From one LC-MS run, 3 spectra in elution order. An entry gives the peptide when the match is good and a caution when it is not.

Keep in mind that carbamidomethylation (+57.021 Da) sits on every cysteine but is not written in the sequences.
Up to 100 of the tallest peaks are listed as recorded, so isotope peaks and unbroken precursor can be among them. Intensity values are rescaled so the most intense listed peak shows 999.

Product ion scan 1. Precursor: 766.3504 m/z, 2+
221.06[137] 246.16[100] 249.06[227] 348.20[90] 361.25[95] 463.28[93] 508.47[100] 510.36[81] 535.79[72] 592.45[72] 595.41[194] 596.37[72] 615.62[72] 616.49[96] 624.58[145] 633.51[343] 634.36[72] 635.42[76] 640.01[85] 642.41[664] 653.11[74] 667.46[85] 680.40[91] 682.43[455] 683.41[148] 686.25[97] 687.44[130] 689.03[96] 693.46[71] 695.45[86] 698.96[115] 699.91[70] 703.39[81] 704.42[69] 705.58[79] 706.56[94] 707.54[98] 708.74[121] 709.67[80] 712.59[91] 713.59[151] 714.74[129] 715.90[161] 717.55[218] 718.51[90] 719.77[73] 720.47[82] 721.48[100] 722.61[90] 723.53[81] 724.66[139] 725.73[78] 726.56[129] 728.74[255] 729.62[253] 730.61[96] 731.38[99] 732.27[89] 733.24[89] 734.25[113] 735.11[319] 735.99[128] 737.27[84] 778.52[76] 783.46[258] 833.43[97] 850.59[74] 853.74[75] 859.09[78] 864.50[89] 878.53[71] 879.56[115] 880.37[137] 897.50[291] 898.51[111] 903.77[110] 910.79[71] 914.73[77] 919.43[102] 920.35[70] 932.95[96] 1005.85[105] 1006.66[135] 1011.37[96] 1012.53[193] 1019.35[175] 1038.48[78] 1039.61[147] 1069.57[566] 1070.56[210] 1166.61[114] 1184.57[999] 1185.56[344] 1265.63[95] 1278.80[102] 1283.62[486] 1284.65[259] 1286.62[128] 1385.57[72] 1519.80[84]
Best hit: TFVDGN(+0.98)NTSSFDVK
Reliability: more likely than not
Lower-ranked matches: TFVDGNN(+0.98)TSSFDVK (less likely)
The site of the modification is ambiguous.
Peak labels, taking the likeliest candidate: y2 = 246.16; y3 = 361.25; y4 = 508.47; y5 = 595.41; y6 = 682.43; y7 = 783.46; y8 = 897.50; y9 = 1012.53; y10 = 1069.57; y11 = 1184.57; y12 = 1283.62; y12^2 = 642.41; y13^2 = 715.90; b2 = 249.06; b3 = 348.20; b4 = 463.28; b6 = 635.42; b8 = 850.59; b12 = 1286.62; b13 = 1385.57; y12-H2O = 1265.63; y12-H2O^2 = 633.51; b7-H2O = 731.38; b8-NH3 = 833.43; b9-H2O = 919.43; y5 isotope = 596.37; y6 isotope = 683.41; y8 isotope = 898.51; y10 isotope = 1070.56; y11 isotope = 1185.56; y12 isotope = 1284.65

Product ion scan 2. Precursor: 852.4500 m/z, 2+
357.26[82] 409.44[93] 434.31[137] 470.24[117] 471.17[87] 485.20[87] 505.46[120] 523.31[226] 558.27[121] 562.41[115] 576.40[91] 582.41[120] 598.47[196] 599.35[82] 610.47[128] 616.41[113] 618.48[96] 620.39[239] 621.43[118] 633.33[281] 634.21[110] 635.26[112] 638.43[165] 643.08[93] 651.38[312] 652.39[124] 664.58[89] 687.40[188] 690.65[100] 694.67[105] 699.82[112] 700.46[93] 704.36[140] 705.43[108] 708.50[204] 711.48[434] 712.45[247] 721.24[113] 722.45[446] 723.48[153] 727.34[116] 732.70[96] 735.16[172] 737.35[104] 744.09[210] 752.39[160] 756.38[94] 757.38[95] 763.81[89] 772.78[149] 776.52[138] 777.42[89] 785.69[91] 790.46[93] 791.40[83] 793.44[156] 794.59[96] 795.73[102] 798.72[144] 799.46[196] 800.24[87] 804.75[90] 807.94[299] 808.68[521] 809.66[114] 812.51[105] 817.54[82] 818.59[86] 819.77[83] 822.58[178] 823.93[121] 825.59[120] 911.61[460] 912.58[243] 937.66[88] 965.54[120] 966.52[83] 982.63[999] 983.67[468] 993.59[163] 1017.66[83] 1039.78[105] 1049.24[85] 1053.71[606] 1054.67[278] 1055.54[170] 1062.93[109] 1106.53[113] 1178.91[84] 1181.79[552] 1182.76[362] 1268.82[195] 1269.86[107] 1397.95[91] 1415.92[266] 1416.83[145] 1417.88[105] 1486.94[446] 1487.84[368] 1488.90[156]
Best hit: LKLDQIEAAAQSFAQA
Reliability: almost certain
Molecular formula: C75H122N20O25; Calculated mass: 1702.8890 Da
Peak labels: y5 = 523.31; y6 = 651.38; y7 = 722.45; y8 = 793.44; y10 = 993.59; y11 = 1106.53; b5 = 598.47; b6 = 711.48; b8 = 911.61; b9 = 982.63; b10 = 1053.71; b11 = 1181.79; b12 = 1268.82; b13 = 1415.92; b14 = 1486.94; b7-H2O = 822.58; b5 isotope = 599.35; y6 isotope = 652.39; b6 isotope = 712.45; y7 isotope = 723.48; y8 isotope = 794.59; b8 isotope = 912.58; b9 isotope = 983.67; b10 isotope = 1054.67; b11 isotope = 1182.76; b12 isotope = 1269.86; b13 isotope = 1416.83; b14 isotope = 1487.84

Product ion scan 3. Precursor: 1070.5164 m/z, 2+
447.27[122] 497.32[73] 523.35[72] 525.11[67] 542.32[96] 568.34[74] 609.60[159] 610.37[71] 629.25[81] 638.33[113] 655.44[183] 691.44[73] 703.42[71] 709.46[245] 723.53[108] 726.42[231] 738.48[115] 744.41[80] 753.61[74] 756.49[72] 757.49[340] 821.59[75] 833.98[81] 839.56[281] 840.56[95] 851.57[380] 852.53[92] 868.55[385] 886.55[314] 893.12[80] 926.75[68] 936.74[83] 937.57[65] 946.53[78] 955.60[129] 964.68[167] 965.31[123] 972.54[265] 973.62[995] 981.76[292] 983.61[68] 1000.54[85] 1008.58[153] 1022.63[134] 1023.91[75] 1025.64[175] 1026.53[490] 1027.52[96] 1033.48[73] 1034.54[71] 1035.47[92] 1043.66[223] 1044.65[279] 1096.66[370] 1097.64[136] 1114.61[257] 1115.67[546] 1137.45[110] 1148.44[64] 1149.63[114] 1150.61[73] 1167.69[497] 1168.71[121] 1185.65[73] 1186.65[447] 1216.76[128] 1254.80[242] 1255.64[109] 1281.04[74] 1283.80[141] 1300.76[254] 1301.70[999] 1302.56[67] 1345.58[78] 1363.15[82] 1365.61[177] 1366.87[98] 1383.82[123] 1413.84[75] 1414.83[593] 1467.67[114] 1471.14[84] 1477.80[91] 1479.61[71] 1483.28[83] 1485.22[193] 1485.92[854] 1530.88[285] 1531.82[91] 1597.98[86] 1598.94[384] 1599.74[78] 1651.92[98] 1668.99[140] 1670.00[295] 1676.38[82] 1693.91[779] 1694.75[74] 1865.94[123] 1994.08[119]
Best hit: GENAVAIAIDAAASEFYN(+0.98)GQK
Reliability: highly likely
Lower-ranked matches: GENAVAIAIDAAASEFYNGQ(+0.98)K (less likely)
The site of the modification is ambiguous.
Molecular formula: C93H142N24O34; Calculated mass: 2139.0120 Da
Peak labels, taking the likeliest candidate: y4 = 447.27; y6 = 757.49; y7 = 886.55; y8 = 973.62; y9 = 1044.65; y10 = 1115.67; y11 = 1186.65; y12 = 1301.70; y13 = 1414.83; y14 = 1485.92; y15 = 1598.94; y16 = 1670.00; b6 = 542.32; b7 = 655.44; b8 = 726.42; b9 = 839.56; b11 = 1025.64; b12 = 1096.66; b13 = 1167.69; b14 = 1254.80; b15 = 1383.82; b16 = 1530.88; b17 = 1693.91; b19 = 1865.94; b20 = 1994.08; y7-H2O = 868.55; y8-H2O = 955.60; y16-H2O = 1651.92; b8-NH3 = 709.46; b9-H2O = 821.59; b11-NH3 = 1008.58; b15-NH3 = 1366.87; b9 isotope = 840.56; b14 isotope = 1255.64; y12 isotope = 1302.56; b16 isotope = 1531.82; b17 isotope = 1694.75

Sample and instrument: Organisms in this study: Mesomycoplasma hyopneumoniae 232 and Mycoplasma feriruminatoris. Washed cell pellets lysed in urea or SDS (FASP) buffer, reduced, alkylated, digested with Lys-C then trypsin, C18 desalted; nanoLC C18 120 min gradient on LTQ-Orbitrap Velos Pro, positive DDA top-20 CID. The sample: strain: 232; material: cells; medium: Hayflick medium without glucose with 0.5% sodium pyruvate; time: 48 h growth. The digesting enzyme was trypsin. The mass spectrometer used was LTQ Orbitrap Velos, with CID as the fragmentation method. Fragment m/z values are accurate only to about 0.5.